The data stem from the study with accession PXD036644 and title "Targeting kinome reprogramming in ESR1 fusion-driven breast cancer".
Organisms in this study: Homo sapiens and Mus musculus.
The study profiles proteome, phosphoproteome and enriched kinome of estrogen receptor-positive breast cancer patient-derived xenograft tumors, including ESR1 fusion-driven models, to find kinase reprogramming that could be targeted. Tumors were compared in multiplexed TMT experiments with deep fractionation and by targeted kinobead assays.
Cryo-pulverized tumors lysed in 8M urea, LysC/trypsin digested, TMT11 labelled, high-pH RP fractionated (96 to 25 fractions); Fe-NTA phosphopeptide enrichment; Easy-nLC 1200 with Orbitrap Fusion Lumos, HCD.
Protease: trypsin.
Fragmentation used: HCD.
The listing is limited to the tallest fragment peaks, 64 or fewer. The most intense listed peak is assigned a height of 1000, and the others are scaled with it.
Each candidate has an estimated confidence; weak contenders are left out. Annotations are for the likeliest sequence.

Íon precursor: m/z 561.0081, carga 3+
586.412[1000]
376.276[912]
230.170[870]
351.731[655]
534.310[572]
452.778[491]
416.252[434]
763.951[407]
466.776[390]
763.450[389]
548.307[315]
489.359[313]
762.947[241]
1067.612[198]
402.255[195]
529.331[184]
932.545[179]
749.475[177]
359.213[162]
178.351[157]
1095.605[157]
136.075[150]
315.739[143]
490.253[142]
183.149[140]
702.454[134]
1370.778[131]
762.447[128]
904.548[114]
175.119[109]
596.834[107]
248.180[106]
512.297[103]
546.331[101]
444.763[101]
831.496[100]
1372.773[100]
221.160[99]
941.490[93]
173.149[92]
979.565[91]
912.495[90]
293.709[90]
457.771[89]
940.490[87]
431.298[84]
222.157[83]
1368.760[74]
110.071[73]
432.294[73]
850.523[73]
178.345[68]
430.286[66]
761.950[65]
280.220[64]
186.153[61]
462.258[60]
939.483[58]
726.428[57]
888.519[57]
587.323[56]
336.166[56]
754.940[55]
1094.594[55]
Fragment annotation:
  136.075 Y immonium
  230.170 tag ion
  293.709 y3^2
  351.731 b2^2
  376.276 y1
  416.252 b3^2
  457.771 b4-H2O^2
  466.776 b4^2
  489.359 y2
  548.307 b5^2
  586.412 y3
  596.834 b6^2
  702.454 b2
  749.475 y4
  831.496 b3
  850.523 y5
  904.548 a4
  932.545 b4
  979.565 y6
  1067.612 a5
  1094.594 y7
  1095.605 b5
Match: [TMT6plex]-K[TMT6plex]DETYPIK[TMT6plex] (0.99)
Modified residues: a TMT 6/10/11-plex tag on the N-terminus, a TMT 6/10/11-plex tag on K1 and a TMT 6/10/11-plex tag on K8
Molecular formula: C69[13C]12H132N13[15N]3O21
Calculated monoisotopic mass: 1680.0067 Da
Precursor mass error: -2.5 ppm
Share of listed intensity explained: 54%
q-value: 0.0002
Stretches of unproven order: none